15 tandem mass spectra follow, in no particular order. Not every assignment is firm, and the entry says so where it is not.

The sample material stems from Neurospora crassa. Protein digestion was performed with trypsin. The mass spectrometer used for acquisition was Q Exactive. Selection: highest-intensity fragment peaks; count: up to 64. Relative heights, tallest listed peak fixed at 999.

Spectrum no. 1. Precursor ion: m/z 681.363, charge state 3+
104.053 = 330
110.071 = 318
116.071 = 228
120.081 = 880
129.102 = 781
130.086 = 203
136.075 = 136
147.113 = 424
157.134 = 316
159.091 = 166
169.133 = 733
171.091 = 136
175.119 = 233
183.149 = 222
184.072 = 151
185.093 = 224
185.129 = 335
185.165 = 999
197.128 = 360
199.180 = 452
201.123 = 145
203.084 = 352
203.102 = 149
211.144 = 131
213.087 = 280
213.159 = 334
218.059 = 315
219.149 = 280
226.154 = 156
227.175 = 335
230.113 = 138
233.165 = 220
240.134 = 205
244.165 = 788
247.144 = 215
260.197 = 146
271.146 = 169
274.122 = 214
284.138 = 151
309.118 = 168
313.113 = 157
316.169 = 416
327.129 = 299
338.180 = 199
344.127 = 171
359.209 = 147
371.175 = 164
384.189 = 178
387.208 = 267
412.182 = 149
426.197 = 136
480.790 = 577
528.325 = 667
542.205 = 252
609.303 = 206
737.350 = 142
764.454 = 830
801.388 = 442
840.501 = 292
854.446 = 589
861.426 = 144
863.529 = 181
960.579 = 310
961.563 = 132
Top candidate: LIESILHN[Deamidated]AGAALQAAEYR with an M+1 precursor
ID confidence: outside chance
Could also be: LIESILHNAGAALQAAEYR with an M+2 precursor, outside chance
Annotated peaks for the first candidate:
199.180 a2
227.175 b2
110.071 imm. H
175.119 y1
609.303 y5
338.180 y2
737.350 y6
136.075 imm. Y

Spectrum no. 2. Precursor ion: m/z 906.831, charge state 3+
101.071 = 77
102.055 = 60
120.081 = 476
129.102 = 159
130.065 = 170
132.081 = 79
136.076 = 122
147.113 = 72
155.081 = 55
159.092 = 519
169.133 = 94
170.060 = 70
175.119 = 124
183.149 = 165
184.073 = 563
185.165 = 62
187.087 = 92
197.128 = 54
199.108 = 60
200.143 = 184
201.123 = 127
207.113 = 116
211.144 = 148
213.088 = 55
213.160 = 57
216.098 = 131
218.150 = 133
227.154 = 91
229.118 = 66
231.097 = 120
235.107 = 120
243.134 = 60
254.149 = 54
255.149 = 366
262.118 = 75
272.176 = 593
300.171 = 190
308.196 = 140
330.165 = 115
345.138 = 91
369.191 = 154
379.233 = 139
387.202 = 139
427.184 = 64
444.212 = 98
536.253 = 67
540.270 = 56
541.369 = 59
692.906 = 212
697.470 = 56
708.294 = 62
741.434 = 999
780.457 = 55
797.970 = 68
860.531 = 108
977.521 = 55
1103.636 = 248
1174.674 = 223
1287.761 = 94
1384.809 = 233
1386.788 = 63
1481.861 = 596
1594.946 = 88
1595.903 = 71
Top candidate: not identified

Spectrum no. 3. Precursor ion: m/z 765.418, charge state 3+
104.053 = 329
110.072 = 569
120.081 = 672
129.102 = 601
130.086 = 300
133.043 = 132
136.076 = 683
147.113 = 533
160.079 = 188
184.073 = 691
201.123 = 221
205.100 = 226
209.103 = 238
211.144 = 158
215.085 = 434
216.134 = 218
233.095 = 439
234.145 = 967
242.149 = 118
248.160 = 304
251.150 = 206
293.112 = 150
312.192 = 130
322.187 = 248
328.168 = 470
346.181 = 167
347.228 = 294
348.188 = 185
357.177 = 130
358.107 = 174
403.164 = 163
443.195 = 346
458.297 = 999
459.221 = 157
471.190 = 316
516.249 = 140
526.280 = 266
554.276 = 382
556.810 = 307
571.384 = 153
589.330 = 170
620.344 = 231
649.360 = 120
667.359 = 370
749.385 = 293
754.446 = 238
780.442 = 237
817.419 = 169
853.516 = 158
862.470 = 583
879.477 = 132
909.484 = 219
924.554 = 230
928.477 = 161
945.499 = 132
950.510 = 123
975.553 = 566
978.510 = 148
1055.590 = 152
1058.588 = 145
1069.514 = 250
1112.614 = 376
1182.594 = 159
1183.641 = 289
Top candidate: KINVEAVVAMYEEFVIPLTK with an M+1 precursor
ID confidence: probable
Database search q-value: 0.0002 | Protein match: Chorismate mutase (NCU07725, Q7S8R4) | Residues: 233-252 | Protein's organism: Neurospora crassa | Stretches of unproven order: K1-V7, Y11-V15, P17-L18
Annotated peaks:
458.297 y4
136.076 imm. Y
120.081 imm. F
129.102 y1-H2O
147.113 y1
104.053 imm. M
248.160 y2
130.086 y1-NH3
754.446 b7
924.554 b9
909.484 b16-H2O^2
853.516 b8
571.384 y5
1055.590 b10
1058.588 y9-NH3
312.192 internal-PLT

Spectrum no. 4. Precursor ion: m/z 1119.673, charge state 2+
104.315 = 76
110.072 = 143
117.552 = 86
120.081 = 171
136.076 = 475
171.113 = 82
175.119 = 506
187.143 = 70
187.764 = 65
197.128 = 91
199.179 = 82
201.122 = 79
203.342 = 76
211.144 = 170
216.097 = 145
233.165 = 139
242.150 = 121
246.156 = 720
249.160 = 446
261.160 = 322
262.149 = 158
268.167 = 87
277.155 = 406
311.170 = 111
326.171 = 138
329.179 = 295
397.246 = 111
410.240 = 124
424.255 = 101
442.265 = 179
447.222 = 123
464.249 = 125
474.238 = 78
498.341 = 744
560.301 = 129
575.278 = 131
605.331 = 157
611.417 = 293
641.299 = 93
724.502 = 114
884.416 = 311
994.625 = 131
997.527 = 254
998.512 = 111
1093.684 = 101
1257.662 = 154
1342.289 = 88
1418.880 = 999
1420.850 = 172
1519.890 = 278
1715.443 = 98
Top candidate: LYLSGALTPLDVAQALLPLIR with an M+1 precursor
ID confidence: probable
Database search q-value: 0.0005 | Protein match: N-acylethanolamine amidohydrolase (NCU04092, Q7RWL7) | Residues: 137-157 | Protein's organism: Neurospora crassa | Stretches of unproven order: L1-Y2, L3-A6, L7-T8, P9-V12, A13-A15, P18-I20
Annotated peaks:
1418.880 y13
498.341 y4
175.119 y1
136.076 imm. Y
249.160 a2
277.155 b2
611.417 y5
211.144 internal-PL
605.331 b6
216.097 internal-SGA
326.171 internal-PLD
994.625 y9
242.150 internal-GAL
724.502 y6
171.113 internal-VA
201.122 internal-LS

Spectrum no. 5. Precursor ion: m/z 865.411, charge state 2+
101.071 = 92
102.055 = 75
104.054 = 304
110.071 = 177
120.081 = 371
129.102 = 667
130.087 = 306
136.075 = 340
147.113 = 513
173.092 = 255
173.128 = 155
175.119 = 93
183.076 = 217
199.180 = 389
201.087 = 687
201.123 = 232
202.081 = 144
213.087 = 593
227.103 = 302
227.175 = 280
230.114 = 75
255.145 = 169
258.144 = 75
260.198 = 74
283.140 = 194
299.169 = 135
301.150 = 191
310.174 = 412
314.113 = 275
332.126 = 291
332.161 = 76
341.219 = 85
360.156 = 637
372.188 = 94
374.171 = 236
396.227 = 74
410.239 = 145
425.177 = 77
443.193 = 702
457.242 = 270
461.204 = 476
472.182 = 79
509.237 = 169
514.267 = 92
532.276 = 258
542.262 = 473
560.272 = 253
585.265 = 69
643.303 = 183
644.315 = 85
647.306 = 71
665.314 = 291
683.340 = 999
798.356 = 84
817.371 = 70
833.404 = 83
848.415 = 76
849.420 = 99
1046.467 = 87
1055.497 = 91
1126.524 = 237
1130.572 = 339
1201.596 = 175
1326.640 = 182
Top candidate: EAMASLAEKDPEFYK with an M+1 precursor
ID confidence: secure
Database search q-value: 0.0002 | Protein match: Ribosome assembly protein Noc2 (NCU02066, Q7SEZ7) | Residues: 156-170 | Protein's organism: Neurospora crassa | Stretches of unproven order: E1-A2, S5-L6, E8-K9, P11-E12
Annotated peaks:
683.340 y5
201.087 b2
129.102 y1-H2O
147.113 y1
310.174 y2
120.081 imm. F
136.075 imm. Y
130.087 y1-NH3
104.054 imm. M
332.126 b3
665.314 y5-H2O
314.113 b3-H2O
457.242 y3
173.092 a2
1126.524 y9
374.171 internal-PEF
183.076 b2-H2O
1326.640 y11
1055.497 y8
1046.467 b10
798.356 y6
472.182 b5-H2O
102.055 a1
585.265 b6-H2O

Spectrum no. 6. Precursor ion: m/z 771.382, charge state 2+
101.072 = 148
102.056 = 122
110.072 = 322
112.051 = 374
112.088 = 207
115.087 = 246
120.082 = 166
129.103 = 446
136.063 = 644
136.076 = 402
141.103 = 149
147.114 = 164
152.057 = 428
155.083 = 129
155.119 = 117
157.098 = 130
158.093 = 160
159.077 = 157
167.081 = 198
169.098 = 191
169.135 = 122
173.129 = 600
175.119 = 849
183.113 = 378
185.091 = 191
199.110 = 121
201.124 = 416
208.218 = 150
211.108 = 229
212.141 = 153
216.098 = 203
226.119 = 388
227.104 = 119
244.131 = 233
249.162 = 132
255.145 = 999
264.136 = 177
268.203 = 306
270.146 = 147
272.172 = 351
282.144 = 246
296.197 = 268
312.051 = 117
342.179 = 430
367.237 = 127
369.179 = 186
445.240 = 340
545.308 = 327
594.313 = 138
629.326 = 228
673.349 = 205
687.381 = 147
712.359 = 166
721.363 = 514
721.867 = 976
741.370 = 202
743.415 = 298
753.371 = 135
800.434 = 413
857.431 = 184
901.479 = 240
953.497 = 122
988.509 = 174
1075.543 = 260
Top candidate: LS[Phospho]LASSTGPTPTTAR with an M+2 precursor
ID confidence: probable
Could also be: LSLAS[Phospho]STGPTPTTAR with an M+2 precursor, outside chance
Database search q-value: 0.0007 | Protein match: ELK domain-containing protein (NCU04826, Q7S6K9) | Residues: 272-286 | Protein's organism: Neurospora crassa | Stretches of unproven order: L1-A4, P9-T10, P11-A14
Annotated peaks for the first candidate:
175.119 y1
800.434 y8
183.113 b2-H3PO4
545.308 y5
743.415 y7
296.197 b3-H3PO4
1075.543 y11
901.479 y9
629.326 y6-NH3
112.088 imm. R-NH3
988.509 y10
158.093 y1-NH3
367.237 b4-H3PO4

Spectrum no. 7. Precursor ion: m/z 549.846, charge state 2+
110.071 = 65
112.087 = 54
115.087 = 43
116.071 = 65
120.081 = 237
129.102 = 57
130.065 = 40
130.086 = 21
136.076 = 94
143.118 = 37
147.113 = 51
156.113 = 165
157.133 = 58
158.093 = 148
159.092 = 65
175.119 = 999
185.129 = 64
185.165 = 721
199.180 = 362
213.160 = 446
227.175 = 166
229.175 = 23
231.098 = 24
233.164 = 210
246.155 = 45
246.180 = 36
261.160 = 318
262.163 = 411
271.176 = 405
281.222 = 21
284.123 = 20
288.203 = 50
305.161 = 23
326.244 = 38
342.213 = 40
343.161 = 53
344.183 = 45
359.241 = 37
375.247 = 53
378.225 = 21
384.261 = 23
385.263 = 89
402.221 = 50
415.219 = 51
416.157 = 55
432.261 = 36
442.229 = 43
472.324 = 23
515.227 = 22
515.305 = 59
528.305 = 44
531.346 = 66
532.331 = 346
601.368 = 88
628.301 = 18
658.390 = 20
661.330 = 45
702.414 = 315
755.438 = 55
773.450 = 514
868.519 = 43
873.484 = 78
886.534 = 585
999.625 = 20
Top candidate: no confident match

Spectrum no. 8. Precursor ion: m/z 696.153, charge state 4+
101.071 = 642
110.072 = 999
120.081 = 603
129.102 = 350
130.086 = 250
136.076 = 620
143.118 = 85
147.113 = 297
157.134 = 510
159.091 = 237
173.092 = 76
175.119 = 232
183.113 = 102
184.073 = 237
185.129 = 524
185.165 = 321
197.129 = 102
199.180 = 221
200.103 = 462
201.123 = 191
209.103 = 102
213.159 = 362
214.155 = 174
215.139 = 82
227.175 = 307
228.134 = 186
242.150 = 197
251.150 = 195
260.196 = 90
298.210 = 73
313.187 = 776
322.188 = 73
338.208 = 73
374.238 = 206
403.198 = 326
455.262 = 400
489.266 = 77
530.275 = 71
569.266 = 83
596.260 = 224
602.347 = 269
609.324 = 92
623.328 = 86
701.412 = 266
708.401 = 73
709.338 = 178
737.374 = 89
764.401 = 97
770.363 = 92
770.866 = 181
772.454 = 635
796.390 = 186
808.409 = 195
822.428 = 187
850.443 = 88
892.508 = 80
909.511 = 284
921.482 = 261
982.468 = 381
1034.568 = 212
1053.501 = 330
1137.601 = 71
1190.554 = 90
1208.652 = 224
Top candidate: IAQLLAAGC[Carbamidomethyl]HVIVLLADIHAVLDNLK with an M+1 precursor
ID confidence: probable
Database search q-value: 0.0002 | Protein match: Tyrosine--tRNA ligase (NCU07755, Q7S1S3) | Residues: 79-104 | Protein's organism: Neurospora crassa | Stretches of unproven order: I1-A2, L4-L15, A16-I18
Annotated peaks:
110.072 imm. H
313.187 b3
101.071 imm. Q
772.454 y7
185.129 b2
157.134 a2
200.103 internal-AAG
455.262 y8^2
129.102 y1-H2O
147.113 y1
909.511 y8
602.347 y5
701.412 y6
130.086 y1-NH3
1208.652 y11
374.238 y3
260.196 y2
489.266 y4
298.210 internal-LLA
322.188 internal-IHA

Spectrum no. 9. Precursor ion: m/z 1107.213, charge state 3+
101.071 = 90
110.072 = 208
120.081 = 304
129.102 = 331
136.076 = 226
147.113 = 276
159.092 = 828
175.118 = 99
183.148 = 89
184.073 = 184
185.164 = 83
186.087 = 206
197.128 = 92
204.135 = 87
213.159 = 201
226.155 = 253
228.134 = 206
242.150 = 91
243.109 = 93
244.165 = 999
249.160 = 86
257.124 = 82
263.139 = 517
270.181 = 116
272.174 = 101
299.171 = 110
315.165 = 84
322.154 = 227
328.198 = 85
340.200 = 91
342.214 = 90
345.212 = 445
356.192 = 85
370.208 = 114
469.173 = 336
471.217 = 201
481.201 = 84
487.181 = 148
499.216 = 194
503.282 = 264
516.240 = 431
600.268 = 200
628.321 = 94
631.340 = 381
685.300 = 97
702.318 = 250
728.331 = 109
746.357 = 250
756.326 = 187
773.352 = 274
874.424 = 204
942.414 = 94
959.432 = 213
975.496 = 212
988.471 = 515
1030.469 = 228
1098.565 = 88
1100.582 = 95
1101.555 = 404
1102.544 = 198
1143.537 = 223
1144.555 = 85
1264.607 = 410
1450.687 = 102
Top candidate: SGGSNIWAWAIGAGALGAGGLWYLNQDGASATPK with an M+2 precursor
ID confidence: secure
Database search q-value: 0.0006 | Protein match: Cytochrome c peroxidase, mitochondrial (ccp-1, Q7SDV9) | Residues: 45-78 | Protein's organism: Neurospora crassa | Stretches of unproven order: S1-I6, G12-L21, G28-A29, S30-A31
Annotated peaks:
244.165 y2
159.092 imm. W
988.471 y10
345.212 y3
516.240 b6
1264.607 y12
1101.555 y11
631.340 y7
129.102 y1-H2O
147.113 y1
773.352 b8
503.282 y5
226.155 y2-H2O
746.357 y8
702.318 b7
1030.469 b10
136.076 imm. Y
1143.537 b11
959.432 b9
186.087 internal-GAG
228.134 internal-NI
874.424 y9
471.217 internal-LNQD
499.216 b6-NH3
756.326 b8-NH3
184.073 b3-H2O
299.171 internal-IGAG
1450.687 y13
685.300 b7-NH3
942.414 b9-NH3
243.109 internal-NQ
242.150 internal-AIG
101.071 imm. Q
356.192 internal-LNQ
315.165 internal-SNI
257.124 internal-GAGA

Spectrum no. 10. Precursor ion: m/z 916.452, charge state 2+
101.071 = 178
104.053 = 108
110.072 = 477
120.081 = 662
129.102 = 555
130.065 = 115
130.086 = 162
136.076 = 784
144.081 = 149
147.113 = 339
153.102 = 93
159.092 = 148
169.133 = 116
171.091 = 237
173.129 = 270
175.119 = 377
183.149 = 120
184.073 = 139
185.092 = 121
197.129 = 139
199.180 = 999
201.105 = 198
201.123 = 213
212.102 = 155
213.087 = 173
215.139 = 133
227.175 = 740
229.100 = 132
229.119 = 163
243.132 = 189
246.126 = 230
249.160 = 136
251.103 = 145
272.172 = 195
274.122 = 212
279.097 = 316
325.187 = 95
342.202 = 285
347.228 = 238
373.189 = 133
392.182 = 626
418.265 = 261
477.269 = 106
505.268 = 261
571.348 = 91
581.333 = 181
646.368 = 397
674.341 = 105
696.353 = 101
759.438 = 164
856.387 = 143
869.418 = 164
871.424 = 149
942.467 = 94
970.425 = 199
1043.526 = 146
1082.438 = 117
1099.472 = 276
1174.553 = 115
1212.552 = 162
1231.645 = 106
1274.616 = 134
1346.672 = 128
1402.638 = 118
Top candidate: ILYDLLENC[Carbamidomethyl]DYASLK with an M+2 precursor
ID confidence: secure
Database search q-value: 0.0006 | Protein match: DUF1760-domain-containing protein (NCU00295, Q7RZR9) | Residues: 466-480 | Protein's organism: Neurospora crassa | Stretches of unproven order: Y3-D4, S13-L14
Annotated peaks:
199.180 a2
136.076 imm. Y
227.175 b2
392.182 internal-LYD
129.102 y1-H2O
147.113 y1
342.202 internal-DLL
1099.472 y9
505.268 b4
418.265 y4
347.228 y3
970.425 y8
581.333 y5
1212.552 y10
130.086 y1-NH3
856.387 y7
1082.438 y9-NH3
477.269 a4
696.353 y6

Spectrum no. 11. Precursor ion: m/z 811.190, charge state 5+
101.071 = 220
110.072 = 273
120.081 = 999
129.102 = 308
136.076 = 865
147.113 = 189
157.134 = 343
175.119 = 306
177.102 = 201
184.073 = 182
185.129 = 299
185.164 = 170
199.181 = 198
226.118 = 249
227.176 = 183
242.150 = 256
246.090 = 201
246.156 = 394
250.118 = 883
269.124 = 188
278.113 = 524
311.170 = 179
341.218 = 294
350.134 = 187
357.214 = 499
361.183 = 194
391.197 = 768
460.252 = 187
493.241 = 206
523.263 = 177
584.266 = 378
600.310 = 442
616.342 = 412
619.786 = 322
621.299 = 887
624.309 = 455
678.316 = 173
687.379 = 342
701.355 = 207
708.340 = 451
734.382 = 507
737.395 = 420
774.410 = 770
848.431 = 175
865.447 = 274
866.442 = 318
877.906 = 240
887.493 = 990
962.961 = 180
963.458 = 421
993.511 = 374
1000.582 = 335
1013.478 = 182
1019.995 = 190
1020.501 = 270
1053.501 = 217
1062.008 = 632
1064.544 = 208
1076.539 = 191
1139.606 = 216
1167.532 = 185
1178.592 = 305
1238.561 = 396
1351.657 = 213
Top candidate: ALTGHSGLEEGDALIAGMGFPTGLSINHC[Carbamidomethyl]AAHYTPNAGNK with an M+2 precursor
ID confidence: probable
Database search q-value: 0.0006 | Protein match: Methionine aminopeptidase 2 (B7H23.090, Q7S7L7) | Residues: 159-198 | Protein's organism: Neurospora crassa | Stretches of unproven order: A1-L2, T3-G7, E10-D12, I15-F20, G23-L24, S25-Y33, P35-N39
Annotated peaks:
120.081 imm. F
136.076 imm. Y
1062.008 y20^2
624.309 b7
708.340 y20^3
600.310 y6
963.458 y18^2 isotope
737.395 b8
1238.561 b13
584.266 b12^2
157.134 a2
619.786 b13^2
866.442 b9
129.102 y1-H2O
185.129 b2
110.072 imm. H
242.150 internal-IAG
877.906 y16^2
1053.501 y20-NH3^2
1351.657 b14
701.355 y7
246.090 internal-GMG
147.113 y1
1167.532 b12
1013.478 y19^2
962.961 y18^2
848.431 b9-H2O

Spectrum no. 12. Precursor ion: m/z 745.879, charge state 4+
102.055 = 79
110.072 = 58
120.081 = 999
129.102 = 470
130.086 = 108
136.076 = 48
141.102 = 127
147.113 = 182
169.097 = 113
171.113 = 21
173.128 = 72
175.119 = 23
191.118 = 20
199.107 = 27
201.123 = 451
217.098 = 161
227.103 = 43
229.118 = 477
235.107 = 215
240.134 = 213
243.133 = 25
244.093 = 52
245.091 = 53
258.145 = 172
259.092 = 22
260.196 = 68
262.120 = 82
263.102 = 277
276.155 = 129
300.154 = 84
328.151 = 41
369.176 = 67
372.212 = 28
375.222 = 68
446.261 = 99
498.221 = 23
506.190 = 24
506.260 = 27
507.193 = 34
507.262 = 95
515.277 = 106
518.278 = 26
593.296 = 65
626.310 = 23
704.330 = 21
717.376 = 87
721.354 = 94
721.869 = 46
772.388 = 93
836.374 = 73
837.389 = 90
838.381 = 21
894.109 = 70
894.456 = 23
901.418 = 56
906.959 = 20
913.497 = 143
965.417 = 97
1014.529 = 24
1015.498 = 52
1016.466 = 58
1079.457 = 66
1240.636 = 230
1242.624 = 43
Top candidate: VEAPAAEEKIEVSEEKPETPVAQEEIK with an M+1 precursor
ID confidence: probable
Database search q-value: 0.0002 | Protein match: Uncharacterized protein (NCU01283, V5IMD1) | Residues: 467-493 | Protein's organism: Neurospora crassa | Stretches of unproven order: V1-E2, P4-E11, V12-K16, P17-E18, P20-V21, A22-Q23
Annotated peaks:
229.118 b2
129.102 y1-H2O
201.123 a2
1240.636 y11
240.134 internal-APA
147.113 y1
913.497 y8
130.086 y1-NH3
717.376 y6
300.154 b3
102.055 imm. E
894.109 y24^3
260.196 y2
369.176 internal-EAPA
328.151 internal-PET
372.212 y3-NH3
518.278 y4
1014.529 y9
626.310 internal-PAAEEK
498.221 internal-PAAEE
906.959 y16^2

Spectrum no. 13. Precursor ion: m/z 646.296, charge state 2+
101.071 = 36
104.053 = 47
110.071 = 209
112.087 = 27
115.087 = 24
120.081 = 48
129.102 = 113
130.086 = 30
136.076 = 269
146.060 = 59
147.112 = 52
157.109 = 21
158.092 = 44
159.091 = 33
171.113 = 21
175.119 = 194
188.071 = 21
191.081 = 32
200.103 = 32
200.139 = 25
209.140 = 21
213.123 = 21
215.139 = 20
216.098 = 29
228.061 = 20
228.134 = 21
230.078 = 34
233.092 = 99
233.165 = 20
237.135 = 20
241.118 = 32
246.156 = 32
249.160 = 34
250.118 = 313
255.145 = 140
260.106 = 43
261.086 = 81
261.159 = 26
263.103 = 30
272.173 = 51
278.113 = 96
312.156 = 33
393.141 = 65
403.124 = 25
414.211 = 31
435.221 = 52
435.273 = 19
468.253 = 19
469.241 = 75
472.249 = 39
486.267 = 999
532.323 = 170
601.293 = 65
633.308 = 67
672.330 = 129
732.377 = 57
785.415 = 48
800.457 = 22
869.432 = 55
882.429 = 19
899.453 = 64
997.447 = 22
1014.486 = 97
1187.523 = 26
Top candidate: NYDNLADPE[Methyl]AR
ID confidence: probable
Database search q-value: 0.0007 | Protein match: Elongation factor 3 (NCU07922, Q7S9Z6) | Residues: 303-313 | Protein's organism: Neurospora crassa | Stretches of unproven order: N1-Y2, P8-E9
Annotated peaks:
486.267 y4
250.118 a2
136.076 imm. Y
175.119 y1
672.330 y6
1014.486 y9
278.113 b2
261.086 b2-NH3
469.241 y4-NH3
393.141 b3
601.293 y5
899.453 y8
785.415 y7
158.092 y1-NH3
260.106 b2-H2O
230.078 internal-DN
312.156 internal-PE[Methyl]A
246.156 y2
241.118 internal-PE[Methyl]
112.087 imm. R-NH3
200.139 internal-NL-CO
157.109 y1-H2O
213.123 internal-PE[Methyl]-CO
228.134 internal-NL
882.429 y8-NH3
468.253 y4-H2O

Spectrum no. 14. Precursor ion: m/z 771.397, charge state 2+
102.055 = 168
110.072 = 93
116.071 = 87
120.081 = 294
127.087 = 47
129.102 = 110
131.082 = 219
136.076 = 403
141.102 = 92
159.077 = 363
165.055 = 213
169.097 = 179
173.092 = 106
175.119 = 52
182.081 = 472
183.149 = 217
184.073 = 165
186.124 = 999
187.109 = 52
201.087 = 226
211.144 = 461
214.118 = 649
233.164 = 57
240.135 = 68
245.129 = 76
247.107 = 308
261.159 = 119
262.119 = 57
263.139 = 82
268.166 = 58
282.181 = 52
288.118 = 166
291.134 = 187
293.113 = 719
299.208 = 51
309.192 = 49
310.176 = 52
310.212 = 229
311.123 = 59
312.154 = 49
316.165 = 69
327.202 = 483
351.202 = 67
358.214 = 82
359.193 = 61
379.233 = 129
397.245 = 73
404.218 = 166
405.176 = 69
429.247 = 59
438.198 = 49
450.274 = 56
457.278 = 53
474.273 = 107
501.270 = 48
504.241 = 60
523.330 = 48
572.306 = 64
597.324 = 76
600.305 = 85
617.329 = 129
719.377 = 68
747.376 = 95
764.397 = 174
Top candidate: NVLFE[Methyl]FPLVSAEY
ID confidence: probable
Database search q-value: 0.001 | Protein match: Small ribosomal subunit protein eS7 (crp-15, O43105) | Residues: 190-202 | Protein's organism: Neurospora crassa | Stretches of unproven order: N1-V2, P7-A11
Annotated peaks:
186.124 a2
293.113 y2-H2O
214.118 b2
327.202 b3
182.081 y1
211.144 internal-PL
136.076 imm. Y
159.077 internal-SA
120.081 imm. F
310.212 internal-PLV
201.087 internal-AE
131.082 internal-SA-CO
183.149 internal-PL-CO
291.134 internal-FE[Methyl]
169.097 internal-VS-H2O
764.397 b6
102.055 imm. E
288.118 internal-SAE
404.218 internal-LFE[Methyl]
617.329 b5
261.159 internal-LF
474.273 b4
173.092 internal-AE-CO
747.376 b6-NH3
600.305 b5-NH3
358.214 internal-FPL
263.139 internal-FE[Methyl]-CO
245.129 internal-FP
597.324 internal-PLVSAE
397.245 internal-PLVS
311.123 y2
233.164 internal-LF-CO
457.278 internal-FPLV
187.109 internal-VS
310.176 b3-NH3
299.208 a3
309.192 b3-H2O
501.270 internal-E[Methyl]FPL

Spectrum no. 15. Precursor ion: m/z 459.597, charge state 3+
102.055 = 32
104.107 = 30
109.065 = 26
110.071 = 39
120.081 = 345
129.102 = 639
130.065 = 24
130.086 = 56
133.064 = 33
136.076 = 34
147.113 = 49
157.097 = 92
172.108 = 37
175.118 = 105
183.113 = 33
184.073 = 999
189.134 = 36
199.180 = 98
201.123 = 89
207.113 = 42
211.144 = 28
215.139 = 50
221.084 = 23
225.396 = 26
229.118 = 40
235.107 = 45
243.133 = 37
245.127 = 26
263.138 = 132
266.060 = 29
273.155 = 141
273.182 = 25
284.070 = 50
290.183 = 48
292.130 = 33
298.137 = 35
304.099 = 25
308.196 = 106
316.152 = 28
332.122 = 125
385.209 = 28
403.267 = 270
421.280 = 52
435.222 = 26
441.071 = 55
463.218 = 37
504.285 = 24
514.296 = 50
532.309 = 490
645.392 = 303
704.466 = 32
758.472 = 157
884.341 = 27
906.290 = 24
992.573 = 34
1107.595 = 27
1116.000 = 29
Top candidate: GVLDSFLIEITR[Methyl]
ID confidence: probable
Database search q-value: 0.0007 | Protein match: 6-phosphogluconate dehydrogenase, decarboxylating (ppm-2, Q7SFZ4) | Residues: 227-238 | Protein's organism: Neurospora crassa | Stretches of unproven order: G1-V2, S5-F6
Annotated peaks:
129.102 a2
532.309 y4
120.081 imm. F
645.392 y5
403.267 y3
758.472 y6
273.155 y2-NH3
157.097 b2
201.123 internal-LD-CO
215.139 internal-IT
514.296 y4-H2O
290.183 y2
235.107 internal-SF
207.113 internal-SF-CO
229.118 internal-LD
243.133 internal-IE
172.108 y1-NH3
463.218 internal-LDSF
189.134 y1
298.137 internal-LDS-H2O
992.573 y8
102.055 imm. E
316.152 internal-LDS
385.209 b4
1107.595 y9